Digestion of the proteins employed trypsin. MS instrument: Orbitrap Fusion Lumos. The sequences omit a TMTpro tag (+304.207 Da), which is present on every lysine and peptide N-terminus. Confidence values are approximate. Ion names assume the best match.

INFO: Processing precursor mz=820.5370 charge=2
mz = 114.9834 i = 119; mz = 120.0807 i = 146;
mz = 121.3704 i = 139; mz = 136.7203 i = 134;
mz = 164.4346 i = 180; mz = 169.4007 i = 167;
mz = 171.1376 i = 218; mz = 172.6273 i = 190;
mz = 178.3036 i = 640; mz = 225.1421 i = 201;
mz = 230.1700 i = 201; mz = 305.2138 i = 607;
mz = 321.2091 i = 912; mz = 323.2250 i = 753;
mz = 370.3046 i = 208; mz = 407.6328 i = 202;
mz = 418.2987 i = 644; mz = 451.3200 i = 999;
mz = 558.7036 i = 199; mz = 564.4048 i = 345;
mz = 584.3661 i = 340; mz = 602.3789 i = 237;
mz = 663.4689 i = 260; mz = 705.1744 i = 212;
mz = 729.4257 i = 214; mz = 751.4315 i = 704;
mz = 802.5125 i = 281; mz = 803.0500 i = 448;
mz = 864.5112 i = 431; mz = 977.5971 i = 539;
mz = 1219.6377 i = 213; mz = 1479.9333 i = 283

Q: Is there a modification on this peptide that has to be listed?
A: No, none.

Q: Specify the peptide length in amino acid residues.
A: Its length is 9 residues.

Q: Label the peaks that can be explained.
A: 451.3200 -> y1 +K, 564.4048 -> y2 +L, 663.4689 -> y3 +V, 418.2987 -> b1 +I, 751.4315 -> b4 +FAD, 864.5112 -> b5 +L, 977.5971 -> b6 +I, 120.0807 -> imm. F, 305.2138 -> tag ion

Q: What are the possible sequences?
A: IFADLIVLK
Confidence in the match: 99%